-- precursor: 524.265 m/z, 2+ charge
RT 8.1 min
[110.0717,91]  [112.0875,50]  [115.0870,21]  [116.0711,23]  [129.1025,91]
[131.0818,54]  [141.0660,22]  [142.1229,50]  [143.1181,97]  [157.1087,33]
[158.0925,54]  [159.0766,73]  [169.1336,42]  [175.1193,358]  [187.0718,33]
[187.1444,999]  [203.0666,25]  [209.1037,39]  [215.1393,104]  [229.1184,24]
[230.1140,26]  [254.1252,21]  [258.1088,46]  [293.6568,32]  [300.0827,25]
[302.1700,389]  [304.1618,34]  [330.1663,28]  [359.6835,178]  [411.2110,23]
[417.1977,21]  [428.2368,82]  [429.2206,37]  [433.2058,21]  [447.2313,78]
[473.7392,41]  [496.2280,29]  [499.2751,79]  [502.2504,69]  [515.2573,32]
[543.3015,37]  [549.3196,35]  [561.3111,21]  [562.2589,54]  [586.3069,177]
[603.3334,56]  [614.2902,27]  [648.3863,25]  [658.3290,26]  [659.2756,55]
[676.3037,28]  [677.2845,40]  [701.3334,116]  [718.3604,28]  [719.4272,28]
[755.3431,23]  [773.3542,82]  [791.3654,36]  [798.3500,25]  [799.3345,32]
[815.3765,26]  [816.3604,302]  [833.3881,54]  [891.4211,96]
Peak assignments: 112.0875 (imm(R-NH3)); 131.0818 (int. SA-CO); 141.0660 (int. SA-H2O); 157.1087 (y1-H2O); 158.0925 (y1-NH3); 159.0766 (int. SA); 175.1193 (y1); 187.1444 (a2); 203.0666 (int. DS); 215.1393 (b2); 229.1184 (int. LD); 293.6568 (y5-NH3^2+); 302.1700 (y5^2+); 330.1663 (b3); 359.6835 (y6^2+); 417.1977 (y7^2+); 428.2368 (y3-NH3); 429.2206 (int. SANR); 473.7392 (y8^2+); 499.2751 (y4-NH3); 515.2573 (precursor-H2O^2+); 586.3069 (y5-NH3); 603.3334 (y5); 701.3334 (y6-NH3); 718.3604 (y6); 815.3765 (y7-H2O); 816.3604 (y7-NH3); 833.3881 (y7)
Peptide call: TLDDSANRR (high, 99%)
Modifications: none | Matched intensity: 69% | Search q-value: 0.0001 | Protein match: Adenylosuccinate lyase (Adsl, P54822) | Protein positions: 330-338 | Order taken from the database: S5-R8

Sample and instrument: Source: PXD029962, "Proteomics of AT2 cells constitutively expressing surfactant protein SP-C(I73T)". The sample material stems from Mus musculus. Recorded for this sample: strain: C57BL/6J; material: isolated lung alveolar type 2 cells; genotype: wild type (WT/CreERT). For digestion, trypsin was used. The mass spectrometer used was Q Exactive HF, with HCD as the fragmentation method.